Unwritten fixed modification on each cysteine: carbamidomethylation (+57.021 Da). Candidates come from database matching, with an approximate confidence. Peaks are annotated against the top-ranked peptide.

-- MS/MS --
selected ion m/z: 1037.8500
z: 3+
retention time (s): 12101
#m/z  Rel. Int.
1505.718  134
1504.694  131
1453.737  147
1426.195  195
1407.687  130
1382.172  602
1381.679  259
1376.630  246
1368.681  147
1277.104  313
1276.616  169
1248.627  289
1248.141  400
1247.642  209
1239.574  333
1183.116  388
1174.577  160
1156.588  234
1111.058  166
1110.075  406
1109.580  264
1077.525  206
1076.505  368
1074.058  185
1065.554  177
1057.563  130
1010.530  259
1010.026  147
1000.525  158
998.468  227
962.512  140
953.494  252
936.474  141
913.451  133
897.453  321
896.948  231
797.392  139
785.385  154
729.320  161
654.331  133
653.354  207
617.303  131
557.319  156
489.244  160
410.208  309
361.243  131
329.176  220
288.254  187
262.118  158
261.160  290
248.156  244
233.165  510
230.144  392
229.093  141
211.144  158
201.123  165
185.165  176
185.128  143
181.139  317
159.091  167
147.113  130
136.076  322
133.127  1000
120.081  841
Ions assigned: 120.081 [imm. F], 136.076 [imm. Y], 147.113 [y1], 233.165 [a2], 248.156 [y2], 261.160 [b2], 361.243 [y3], 489.244 [b4], 617.303 [b5], 653.354 [y5], 729.320 [b6-NH3], 797.392 [y14²⁺], 896.948 [y16²⁺], 897.453 [y16²⁺ isotope], 953.494 [y17²⁺], 1010.026 [y18²⁺], 1010.530 [y18²⁺ isotope], 1065.554 [y19-NH3²⁺], 1074.058 [y19²⁺], 1109.580 [y20²⁺], 1110.075 [y20²⁺ isotope], 1156.588 [y10], 1174.577 [y21-NH3²⁺], 1183.116 [y21²⁺], 1247.642 [y22²⁺], 1248.141 [y22²⁺ isotope], 1276.616 [y11-NH3], 1368.681 [y24²⁺], 1407.687 [y12]
Peptide: IFNNQEFAQLLAQSVNHGFEAVYELTK as its M+1 isotope
Probability: 70%
Other contenders: IFNNQ(deam)EFAQLLAQSVNHGFEAVYELTK, 10%; IFN(deam)NQEFAQLLAQSVNHGFEAVYELTK, 5%; something else, 15%
Protein: Mothers against decapentaplegic homolog 5 (SMAD5, Q99717); Protein positions: 382-408; Observed mass: 3110.528 Da (M+1 peak)

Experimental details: This one is from Homo sapiens. Conditions of this sample: strain: RPE-1; material: cells; time: 2 h chase. Digestion of the proteins employed trypsin. Fragmentation type: HCD.